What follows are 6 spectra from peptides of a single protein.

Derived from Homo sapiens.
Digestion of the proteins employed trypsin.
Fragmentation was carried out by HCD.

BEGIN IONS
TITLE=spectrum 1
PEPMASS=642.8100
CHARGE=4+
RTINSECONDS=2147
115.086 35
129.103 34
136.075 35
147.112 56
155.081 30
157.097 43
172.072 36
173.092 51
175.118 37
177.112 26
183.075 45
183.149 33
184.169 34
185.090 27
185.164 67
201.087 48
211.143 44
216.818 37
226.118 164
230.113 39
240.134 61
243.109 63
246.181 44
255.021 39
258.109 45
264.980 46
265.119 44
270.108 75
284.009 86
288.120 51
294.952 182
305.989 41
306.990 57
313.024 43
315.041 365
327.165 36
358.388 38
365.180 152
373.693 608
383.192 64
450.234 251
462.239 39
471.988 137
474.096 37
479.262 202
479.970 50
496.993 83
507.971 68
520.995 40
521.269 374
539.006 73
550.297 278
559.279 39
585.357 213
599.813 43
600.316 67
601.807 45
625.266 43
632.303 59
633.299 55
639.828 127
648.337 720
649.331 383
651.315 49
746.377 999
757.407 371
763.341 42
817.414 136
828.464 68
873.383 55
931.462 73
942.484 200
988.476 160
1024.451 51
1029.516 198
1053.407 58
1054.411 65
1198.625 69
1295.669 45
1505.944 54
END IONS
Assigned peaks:
- y1+, 175.118
- y4+, 450.234
- y5+, 521.269
- y6+, 649.331
- y7+, 746.377
- y7++, 373.693
- y8+, 817.414
- y9+, 931.462
- y10+, 988.476
- y12+, 1198.625
- y12++, 599.813
- y13+, 1295.669
- y13++, 648.337
- b2+, 201.087
- b3+, 288.120
- b6+, 559.279
- y6-NH3+, 632.303
- y7-NH3++, 365.180
- y13-NH3++, 639.828
- b2-H2O+, 183.075
- b3-H2O+, 270.108
- b4-H2O+, 383.192
- a2+, 173.092
- int(GN), 172.072
- int(PL-CO), 183.149
- int(PL), 211.143
- int(PQ), 226.118
- int(TQ), 230.113
- int(QN), 243.109
- int(QE), 258.109
- int(PPLGN), 479.262
- int(PPLGNA), 550.297
Proposed peptide: EASLGTQEQNQSPPLGNAPQASTSR - high, 99%

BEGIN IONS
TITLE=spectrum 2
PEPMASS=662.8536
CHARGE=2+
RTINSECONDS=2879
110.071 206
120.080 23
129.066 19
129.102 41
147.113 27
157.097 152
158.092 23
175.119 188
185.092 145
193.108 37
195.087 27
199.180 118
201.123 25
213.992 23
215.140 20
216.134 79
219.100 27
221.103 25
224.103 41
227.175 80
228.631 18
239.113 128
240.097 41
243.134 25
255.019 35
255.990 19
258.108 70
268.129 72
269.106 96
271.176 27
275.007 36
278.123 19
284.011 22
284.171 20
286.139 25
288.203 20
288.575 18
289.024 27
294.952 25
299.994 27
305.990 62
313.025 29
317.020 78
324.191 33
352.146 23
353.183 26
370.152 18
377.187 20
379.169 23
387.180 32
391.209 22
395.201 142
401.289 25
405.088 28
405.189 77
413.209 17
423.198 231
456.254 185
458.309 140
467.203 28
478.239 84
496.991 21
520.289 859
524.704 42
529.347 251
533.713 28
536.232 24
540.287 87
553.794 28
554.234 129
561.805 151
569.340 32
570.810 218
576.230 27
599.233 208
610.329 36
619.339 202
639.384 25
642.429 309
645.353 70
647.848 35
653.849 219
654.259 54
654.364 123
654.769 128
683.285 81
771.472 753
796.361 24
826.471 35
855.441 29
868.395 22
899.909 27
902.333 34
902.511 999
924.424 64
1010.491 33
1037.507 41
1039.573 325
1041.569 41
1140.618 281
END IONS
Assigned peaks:
- y1+, 175.119
- y2+, 288.203
- y3+, 401.289
- y4+, 458.309
- y5+, 529.347
- y6+, 642.429
- y7+, 771.472
- y8+, 902.511
- y9+, 1039.573
- y9++, 520.289
- y10+, 1140.618
- y10++, 570.810
- y11++, 619.339
- b2+, 185.092
- b3+, 286.139
- b4+, 423.198
- b5+, 554.234
- b6+, 683.285
- b7+, 796.361
- b9+, 924.424
- b10+, 1037.507
- y1-NH3+, 158.092
- y2-NH3+, 271.176
- y10-H2O++, 561.805
- y11-H2O++, 610.329
- b3-H2O+, 268.129
- b4-H2O+, 405.189
- b5-H2O+, 536.232
- a2+, 157.097
- a4+, 395.201
- precursor-H2O++, 653.849
- int(AG), 129.066
- int(LL-CO), 199.180
- int(EI-CO), 215.140
- int(TH-H2O), 221.103
- int(LL), 227.175
- int(TH), 239.113
- int(EI), 243.134
- int(HM), 269.106
- int(THM-H2O), 352.146
- int(THM), 370.152
- int(PTHM), 467.203
- immonium H, 110.071
Proposed peptide: SPTHMEIAGLLR - high, 99%

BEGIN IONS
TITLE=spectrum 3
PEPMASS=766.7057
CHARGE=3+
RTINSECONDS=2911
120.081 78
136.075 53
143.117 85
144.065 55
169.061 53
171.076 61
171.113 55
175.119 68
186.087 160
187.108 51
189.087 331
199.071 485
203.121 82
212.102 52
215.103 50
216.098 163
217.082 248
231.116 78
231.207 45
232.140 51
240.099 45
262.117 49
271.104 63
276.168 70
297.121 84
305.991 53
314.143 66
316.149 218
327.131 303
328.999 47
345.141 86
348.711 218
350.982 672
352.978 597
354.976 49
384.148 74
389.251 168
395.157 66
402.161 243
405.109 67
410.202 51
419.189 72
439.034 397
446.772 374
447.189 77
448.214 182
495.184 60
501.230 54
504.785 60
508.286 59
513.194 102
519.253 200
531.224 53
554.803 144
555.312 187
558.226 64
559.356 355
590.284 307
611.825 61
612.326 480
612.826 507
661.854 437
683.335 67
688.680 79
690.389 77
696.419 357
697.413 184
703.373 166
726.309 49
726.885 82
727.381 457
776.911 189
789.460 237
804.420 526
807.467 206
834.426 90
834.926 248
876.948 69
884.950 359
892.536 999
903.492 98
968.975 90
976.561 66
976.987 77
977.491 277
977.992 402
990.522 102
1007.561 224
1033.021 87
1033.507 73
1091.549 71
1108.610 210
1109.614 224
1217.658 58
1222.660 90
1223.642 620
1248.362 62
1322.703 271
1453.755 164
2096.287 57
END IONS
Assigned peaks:
- y1+, 175.119
- y2+, 276.168
- y3+, 389.251
- y5+, 559.356
- y6+, 696.419
- y6++, 348.711
- y8+, 892.536
- y8++, 446.772
- y9+, 1007.561
- y10+, 1108.610
- y10++, 554.803
- y11+, 1223.642
- y11++, 612.326
- y12+, 1322.703
- y12++, 661.854
- y13+, 1453.755
- y13++, 727.381
- y14++, 776.911
- y15++, 834.426
- y16++, 884.950
- y18++, 977.491
- b2+, 217.082
- b3+, 345.141
- b4+, 402.161
- y18-NH3++, 968.975
- b2-H2O+, 199.071
- b3-H2O+, 327.131
- b4-H2O+, 384.148
- b5-NH3+, 513.194
- a2+, 189.087
- int(GL-CO), 143.117
- int(GL), 171.113
- int(QG), 186.087
- int(DV-CO), 187.108
- int(VM-CO), 203.121
- int(DV), 215.103
- int(VM), 231.116
- int(TDV), 316.149
- int(TDVM), 447.189
- y11++ M+1, 612.826
- y18++ M+1, 977.992
- y10+ M+1, 1109.614
Proposed peptide: DTQGQTDVMVN(deam)TDPVHGLLTR - high, 99%

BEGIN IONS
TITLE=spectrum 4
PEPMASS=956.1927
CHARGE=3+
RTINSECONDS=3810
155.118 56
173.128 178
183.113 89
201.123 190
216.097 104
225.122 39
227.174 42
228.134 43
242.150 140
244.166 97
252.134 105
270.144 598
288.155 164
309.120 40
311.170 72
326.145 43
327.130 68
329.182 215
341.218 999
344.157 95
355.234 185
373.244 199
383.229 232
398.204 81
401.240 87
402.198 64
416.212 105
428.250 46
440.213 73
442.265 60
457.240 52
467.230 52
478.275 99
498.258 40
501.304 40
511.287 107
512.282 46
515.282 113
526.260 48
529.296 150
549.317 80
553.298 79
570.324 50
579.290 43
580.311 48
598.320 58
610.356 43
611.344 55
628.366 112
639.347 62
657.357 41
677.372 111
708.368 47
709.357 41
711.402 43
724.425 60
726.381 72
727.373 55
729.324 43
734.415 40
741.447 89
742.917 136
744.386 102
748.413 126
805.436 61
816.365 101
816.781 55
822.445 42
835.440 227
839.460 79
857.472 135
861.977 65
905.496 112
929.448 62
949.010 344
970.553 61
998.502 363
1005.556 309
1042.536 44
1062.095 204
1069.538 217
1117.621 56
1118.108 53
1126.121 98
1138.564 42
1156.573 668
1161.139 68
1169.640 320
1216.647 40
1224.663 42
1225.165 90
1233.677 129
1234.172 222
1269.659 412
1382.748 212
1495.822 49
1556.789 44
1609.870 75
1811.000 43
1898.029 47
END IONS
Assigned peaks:
- y2+, 244.166
- y3+, 341.218
- y4+, 478.275
- y5+, 549.317
- y6+, 677.372
- y7+, 748.413
- y8+, 835.440
- y9+, 998.502
- y10+, 1069.538
- y11+, 1156.573
- y12+, 1269.659
- y13+, 1382.748
- y14+, 1495.822
- y15+, 1609.870
- y15++, 805.436
- y16++, 861.977
- y17++, 905.496
- y18++, 949.010
- y19++, 1005.556
- y20++, 1062.095
- y21++, 1126.121
- y22++, 1169.640
- y23++, 1233.677
- b2+, 201.123
- b3+, 288.155
- b4+, 401.240
- b5+, 529.296
- b7+, 744.386
- b8+, 857.472
- b9+, 970.553
- y11-H2O+, 1138.564
- y21-NH3++, 1117.621
- y22-NH3++, 1161.139
- y23-H2O++, 1224.663
- y23-NH3++, 1225.165
- b2-H2O+, 183.113
- b3-H2O+, 270.144
- b4-H2O+, 383.229
- b5-H2O+, 511.287
- b6-H2O+, 598.320
- b7-H2O+, 726.381
- b8-H2O+, 839.460
- a2+, 173.128
- a4+, 373.244
- a5+, 501.304
- int(QS), 216.097
- int(LL), 227.174
- int(LN), 228.134
- int(IQ), 242.150
- int(SIQ-H2O), 311.170
- int(QSQ-H2O), 326.145
- int(SIQ), 329.182
- int(QSQ), 344.157
- int(QLL), 355.234
- int(SSLN), 402.198
- int(SSIQ), 416.212
- int(SLNL), 428.250
- int(SQLL), 442.265
- int(IQSQ), 457.240
- y23++ M+1, 1234.172
Proposed peptide: LSSIQSQLLSSLNLLLSAYSAQAHPPK - high, 99%

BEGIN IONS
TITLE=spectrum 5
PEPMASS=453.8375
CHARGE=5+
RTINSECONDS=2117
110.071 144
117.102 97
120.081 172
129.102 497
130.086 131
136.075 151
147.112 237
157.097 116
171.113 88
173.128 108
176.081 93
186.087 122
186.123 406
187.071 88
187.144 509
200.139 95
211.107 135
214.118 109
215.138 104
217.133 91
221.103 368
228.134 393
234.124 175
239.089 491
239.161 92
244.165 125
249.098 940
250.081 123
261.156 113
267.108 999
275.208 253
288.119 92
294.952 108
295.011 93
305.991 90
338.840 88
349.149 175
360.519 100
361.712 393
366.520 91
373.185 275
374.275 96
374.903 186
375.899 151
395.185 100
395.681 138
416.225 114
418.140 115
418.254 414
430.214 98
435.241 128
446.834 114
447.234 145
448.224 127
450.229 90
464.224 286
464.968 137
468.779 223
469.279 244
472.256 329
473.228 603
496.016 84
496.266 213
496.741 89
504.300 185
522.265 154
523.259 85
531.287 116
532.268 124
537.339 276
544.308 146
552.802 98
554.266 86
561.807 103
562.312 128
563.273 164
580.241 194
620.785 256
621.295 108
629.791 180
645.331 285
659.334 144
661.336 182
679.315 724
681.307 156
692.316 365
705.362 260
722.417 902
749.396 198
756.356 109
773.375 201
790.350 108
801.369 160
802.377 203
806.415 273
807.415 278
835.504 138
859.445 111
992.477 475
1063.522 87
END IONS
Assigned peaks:
- y1+, 147.112
- y2+, 275.208
- y3+, 374.275
- y4+, 537.339
- y6+, 722.417
- y6++, 361.712
- y7+, 835.504
- y7++, 418.254
- y8++, 468.779
- y9++, 504.300
- y10++, 561.807
- y15+++, 531.287
- b2+, 267.108
- b9++, 473.228
- b12++, 629.791
- y1-H2O+, 129.102
- y1-NH3+, 130.086
- y10-H2O++, 552.802
- b2-H2O+, 249.098
- b9-H2O++, 464.224
- b11-H2O++, 563.273
- b12-H2O++, 620.785
- precursor-H2O^5, 450.229
- int(TDA), 288.119
- int(GQY), 349.149
- immonium H, 110.071
- immonium Y, 136.075
- y8++ M+1, 469.279
- y10++ M+1, 562.312
Proposed peptide: EHPGRPPSSPTDATIGQYVKK - high, 99%

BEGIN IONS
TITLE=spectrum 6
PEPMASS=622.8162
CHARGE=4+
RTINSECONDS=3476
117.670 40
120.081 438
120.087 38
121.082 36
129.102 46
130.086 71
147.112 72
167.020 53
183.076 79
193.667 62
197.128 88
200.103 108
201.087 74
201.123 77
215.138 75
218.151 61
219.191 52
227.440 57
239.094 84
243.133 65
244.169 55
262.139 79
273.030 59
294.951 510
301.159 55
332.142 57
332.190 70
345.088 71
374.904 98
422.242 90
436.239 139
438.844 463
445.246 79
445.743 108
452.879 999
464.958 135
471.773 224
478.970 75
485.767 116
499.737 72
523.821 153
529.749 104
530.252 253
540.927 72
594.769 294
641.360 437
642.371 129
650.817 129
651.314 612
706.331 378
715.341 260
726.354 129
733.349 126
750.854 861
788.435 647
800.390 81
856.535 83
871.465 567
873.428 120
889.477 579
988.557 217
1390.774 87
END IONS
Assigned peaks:
- y1+, 147.112
- y2+, 218.151
- y3+, 332.190
- y6+, 726.354
- y7+, 873.428
- y9++, 530.252
- y10++, 594.769
- y11++, 651.314
- y12++, 715.341
- y13++, 750.854
- y14++, 800.390
- b5+, 641.360
- b6+, 788.435
- b7+, 889.477
- b7++, 445.246
- b8+, 988.557
- y1-H2O+, 129.102
- y1-NH3+, 130.086
- y2-NH3+, 201.123
- y12-H2O++, 706.331
- b7-H2O+, 871.465
- b7-H2O++, 436.239
- b8-H2O++, 485.767
- int(AQ), 200.103
- int(EL-CO), 215.138
- int(EL), 243.133
- immonium F, 120.081
- immonium F M+1, 121.082
Proposed peptide: IRELEFTVAQLEGQ(deam)FHQENAK - fairly high, 95%

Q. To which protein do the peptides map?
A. KN motif and ankyrin repeat domain-containing protein 4 (KANK4, Q5T7N3).

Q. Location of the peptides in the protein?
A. EASLGTQEQNQSPPLGNAPQASTSR (98-122), IRELEFTVAQLEGQFHQENAK (384-404), DTQGQTDVMVNTDPVHGLLTR (405-425), EHPGRPPSSPTDATIGQYVKK (546-566), LSSIQSQLLSSLNLLLSAYSAQAHPPK (596-622), SPTHMEIAGLLR (973-984).

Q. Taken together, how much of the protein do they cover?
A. They account for 127 of the protein's 995 residues (13%).